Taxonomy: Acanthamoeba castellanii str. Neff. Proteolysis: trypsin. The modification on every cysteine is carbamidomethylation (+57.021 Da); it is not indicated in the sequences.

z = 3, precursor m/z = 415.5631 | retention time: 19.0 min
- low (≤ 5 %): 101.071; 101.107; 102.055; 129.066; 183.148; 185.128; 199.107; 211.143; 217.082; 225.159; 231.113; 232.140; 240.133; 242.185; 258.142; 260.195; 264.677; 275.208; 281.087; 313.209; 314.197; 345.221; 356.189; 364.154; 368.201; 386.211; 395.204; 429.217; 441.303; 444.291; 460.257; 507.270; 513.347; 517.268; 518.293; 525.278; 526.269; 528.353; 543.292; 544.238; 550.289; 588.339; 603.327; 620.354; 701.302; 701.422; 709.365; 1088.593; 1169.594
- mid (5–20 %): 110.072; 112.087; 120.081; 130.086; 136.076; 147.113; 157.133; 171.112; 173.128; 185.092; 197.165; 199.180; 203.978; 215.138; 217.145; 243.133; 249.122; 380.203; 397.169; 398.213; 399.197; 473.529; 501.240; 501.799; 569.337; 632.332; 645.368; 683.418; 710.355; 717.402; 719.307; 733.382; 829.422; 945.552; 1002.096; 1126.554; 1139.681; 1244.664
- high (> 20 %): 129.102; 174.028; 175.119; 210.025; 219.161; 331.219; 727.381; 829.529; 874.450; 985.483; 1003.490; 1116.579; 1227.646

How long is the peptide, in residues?
Peptide length = 10 residues.

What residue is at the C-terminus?
R, arginine.

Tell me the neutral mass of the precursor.
In daltons, 1243.667, from (m/z − 1.00728) × 3.

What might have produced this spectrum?
KIEFPSPDRR
Conf.: 0.99
Also possible: none found

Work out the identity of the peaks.
1116.579: y9
1003.490: y8
874.450: y7
727.381: y6
175.119: y1
331.219: y2
985.483: y8-H2O
710.355: y6-NH3
120.081: immonium F
1244.664: precursor
397.169: internal PSPD
112.087: immonium R-NH3
102.055: immonium E
101.107: a1
526.269: y4-NH3
709.365: y6-H2O
543.292: y4
518.293: b4
313.209: y2-H2O
225.159: b2-NH3
429.217: y3-NH3
525.278: y4-H2O
314.197: y2-NH3
242.185: b2

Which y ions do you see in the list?
y1, y2, y4, y6, y7, y8 and y9.